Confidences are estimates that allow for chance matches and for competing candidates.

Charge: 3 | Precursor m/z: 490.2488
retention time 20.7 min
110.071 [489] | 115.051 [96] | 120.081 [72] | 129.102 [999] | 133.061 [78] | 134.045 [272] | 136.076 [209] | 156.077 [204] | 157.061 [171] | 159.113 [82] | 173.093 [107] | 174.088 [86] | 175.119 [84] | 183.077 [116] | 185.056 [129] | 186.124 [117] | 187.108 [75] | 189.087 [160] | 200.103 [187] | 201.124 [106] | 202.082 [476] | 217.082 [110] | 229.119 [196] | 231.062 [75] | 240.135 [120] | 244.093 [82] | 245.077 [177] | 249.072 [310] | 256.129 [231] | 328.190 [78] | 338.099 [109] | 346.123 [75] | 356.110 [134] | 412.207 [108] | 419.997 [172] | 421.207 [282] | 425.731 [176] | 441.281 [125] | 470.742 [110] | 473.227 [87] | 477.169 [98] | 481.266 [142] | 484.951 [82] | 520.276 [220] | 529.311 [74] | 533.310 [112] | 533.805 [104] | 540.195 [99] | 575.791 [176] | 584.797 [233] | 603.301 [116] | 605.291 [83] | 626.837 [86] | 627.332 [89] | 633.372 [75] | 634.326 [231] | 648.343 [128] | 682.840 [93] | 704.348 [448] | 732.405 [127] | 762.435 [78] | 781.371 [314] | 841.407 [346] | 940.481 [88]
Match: SNVEVVHTYRQH (very high, 99%)
Chemical formula: C63H97N21O20; Mass error: +1.8 ppm; Bond coverage: 8 of 11; Residues the ladder does not order: S1-N2, Y9-Q11
Matched peaks:
- 156.077: y1
- 603.301: y4
- 704.348: y5
- 841.407: y6
- 421.207: y6²⁺
- 940.481: y7
- 470.742: y7²⁺
- 520.276: y8²⁺
- 584.797: y9²⁺
- 634.326: y10²⁺
- 202.082: b2
- 575.791: y9-H2O²⁺
- 682.840: y11-NH3²⁺
- 185.056: b2-NH3
- 174.088: a2
- 110.071: H immonium
- 136.076: Y immonium
Further peaks fit a co-eluting peptide: AQKIYGADD/2 at m/z 490.74, with y1 134.045, b2 200.103, y2 249.072, b4 441.281, y5 540.195, b7 732.405, y7 781.371

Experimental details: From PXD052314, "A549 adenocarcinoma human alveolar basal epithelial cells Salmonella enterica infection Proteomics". The study covers Escherichia coli and Homo sapiens. Enzyme field: none; sample not digested. Instrument: Orbitrap Exploris 480; fragmentation: HCD.